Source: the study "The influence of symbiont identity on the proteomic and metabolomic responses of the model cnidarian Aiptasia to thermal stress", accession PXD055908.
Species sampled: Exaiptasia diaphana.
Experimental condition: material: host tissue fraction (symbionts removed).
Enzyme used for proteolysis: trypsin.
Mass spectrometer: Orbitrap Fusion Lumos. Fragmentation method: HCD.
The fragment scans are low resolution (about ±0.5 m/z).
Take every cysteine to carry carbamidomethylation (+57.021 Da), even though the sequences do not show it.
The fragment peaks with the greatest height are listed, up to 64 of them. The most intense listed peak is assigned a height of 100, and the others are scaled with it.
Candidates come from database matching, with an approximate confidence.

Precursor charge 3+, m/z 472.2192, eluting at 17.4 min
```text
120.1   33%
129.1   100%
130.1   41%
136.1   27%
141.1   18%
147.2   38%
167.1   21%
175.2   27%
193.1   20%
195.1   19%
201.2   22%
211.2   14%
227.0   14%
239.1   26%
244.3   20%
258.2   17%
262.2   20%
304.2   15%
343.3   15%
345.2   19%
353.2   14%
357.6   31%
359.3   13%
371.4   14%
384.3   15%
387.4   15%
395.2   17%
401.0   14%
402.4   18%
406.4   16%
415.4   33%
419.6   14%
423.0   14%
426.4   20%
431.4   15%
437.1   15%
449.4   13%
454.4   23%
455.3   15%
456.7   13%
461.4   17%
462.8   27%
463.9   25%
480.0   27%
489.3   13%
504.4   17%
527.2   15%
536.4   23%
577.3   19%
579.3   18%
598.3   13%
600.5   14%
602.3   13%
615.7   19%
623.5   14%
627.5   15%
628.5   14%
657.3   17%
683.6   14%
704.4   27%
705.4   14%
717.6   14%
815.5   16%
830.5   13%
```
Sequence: NNDIEDHTTIDK (very high)
Modified residues: none; Elemental formula: C57H91N17O25; Theoretical neutral mass: 1413.6372 Da; Precursor mass error: -1.0 ppm; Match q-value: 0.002; Protein match: Glycosyl hydrolase family 13 catalytic domain-containing protein (A0A913XXK1); Organism: Exaiptasia diaphana; Measured neutral mass: 1413.636 Da; Residues whose order the peaks leave open: N1-D3, H7-I10
Labelled peaks: y1-H2O 129.1; y1 147.2; a2 201.2; y2 262.2; y6++ 357.6; y7++ 415.4; y8++ 480.0; y9++ 536.4; y5 or b10++ 577.3